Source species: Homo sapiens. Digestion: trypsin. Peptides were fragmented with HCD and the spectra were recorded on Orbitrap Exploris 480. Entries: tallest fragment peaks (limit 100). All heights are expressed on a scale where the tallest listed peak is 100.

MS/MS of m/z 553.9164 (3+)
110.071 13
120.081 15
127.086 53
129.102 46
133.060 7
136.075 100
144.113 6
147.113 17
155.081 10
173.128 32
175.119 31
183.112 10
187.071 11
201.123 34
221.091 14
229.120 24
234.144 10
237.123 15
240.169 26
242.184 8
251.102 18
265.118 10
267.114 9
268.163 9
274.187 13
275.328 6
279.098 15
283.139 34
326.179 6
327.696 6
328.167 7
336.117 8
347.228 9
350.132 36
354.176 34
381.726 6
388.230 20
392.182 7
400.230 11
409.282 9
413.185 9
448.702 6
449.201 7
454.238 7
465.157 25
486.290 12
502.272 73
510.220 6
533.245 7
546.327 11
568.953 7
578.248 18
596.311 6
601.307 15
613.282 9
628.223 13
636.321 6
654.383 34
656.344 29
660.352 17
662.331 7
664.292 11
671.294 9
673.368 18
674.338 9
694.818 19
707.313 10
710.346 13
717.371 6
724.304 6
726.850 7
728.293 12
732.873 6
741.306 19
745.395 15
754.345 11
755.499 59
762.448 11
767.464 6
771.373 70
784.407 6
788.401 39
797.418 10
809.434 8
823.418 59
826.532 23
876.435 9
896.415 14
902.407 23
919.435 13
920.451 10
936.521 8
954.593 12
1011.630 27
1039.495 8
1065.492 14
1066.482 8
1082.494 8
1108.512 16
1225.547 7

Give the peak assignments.
175.119 [y1 +R] | 274.187 [y2 +V] | 388.230 [y3 +N] | 502.272 [y4 +N] | 673.368 [y5 +K(carb)] | 788.401 [y6 +D] | 919.435 [y7 +M] | 1082.494 [y8 +Y] | 229.120 [b2 +ID] | 392.182 [b3 +Y] | 449.201 [b4 +G] | 578.248 [b5 +E] | 741.306 [b6 +Y] | 656.344 [y5-NH3] | 771.373 [y6-NH3] | 902.407 [y7-NH3] | 1065.492 [y8-NH3] | 533.245 [y8-NH3²⁺] | 707.313 [y11-H2O²⁺] | 201.123 [a2] | 336.117 [int. DYG] | 350.132 [int. YGE] | 465.157 [int. DYGE] | 136.075 [immonium Y]

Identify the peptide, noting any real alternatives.
IDYGEYMDK(carb)NNVR
Posterior probability: 0.90
Close rivals: none

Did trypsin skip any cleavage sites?
None present.

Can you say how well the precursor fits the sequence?
m/z calculated: 553.9192. Resulting error: -5.1 ppm.